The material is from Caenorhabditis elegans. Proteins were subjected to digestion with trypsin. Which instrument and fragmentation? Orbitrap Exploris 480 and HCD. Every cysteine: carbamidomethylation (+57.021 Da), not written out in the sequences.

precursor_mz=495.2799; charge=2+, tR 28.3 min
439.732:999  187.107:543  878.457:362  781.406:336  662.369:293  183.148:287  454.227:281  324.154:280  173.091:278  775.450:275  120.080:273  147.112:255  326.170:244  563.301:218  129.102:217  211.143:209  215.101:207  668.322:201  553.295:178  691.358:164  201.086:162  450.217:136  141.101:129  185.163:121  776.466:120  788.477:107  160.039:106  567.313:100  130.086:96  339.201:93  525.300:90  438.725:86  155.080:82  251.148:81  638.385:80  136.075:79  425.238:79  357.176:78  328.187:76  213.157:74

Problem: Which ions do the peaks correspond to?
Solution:
  187.11 a2
  662.37 y6
  775.45 y7
  147.11 y1
  563.30 y5
  129.10 y1-H2O
  215.10 b2
  450.22 y4
  130.09 y1-NH3
  328.19 b3

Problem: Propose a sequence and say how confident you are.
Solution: DVIVISSEK
Confidence: 0.99

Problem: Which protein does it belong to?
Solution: FANCD2 (fcd-2, Q9U2H4), residues 868 to 876.

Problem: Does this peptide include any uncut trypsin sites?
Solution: Zero missed sites.

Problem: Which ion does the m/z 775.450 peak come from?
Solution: m/z 775.450: y7, the last 7 residues (IVISSEK), charge 1+.

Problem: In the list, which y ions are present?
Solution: y1, y4, y5, y6 and y7.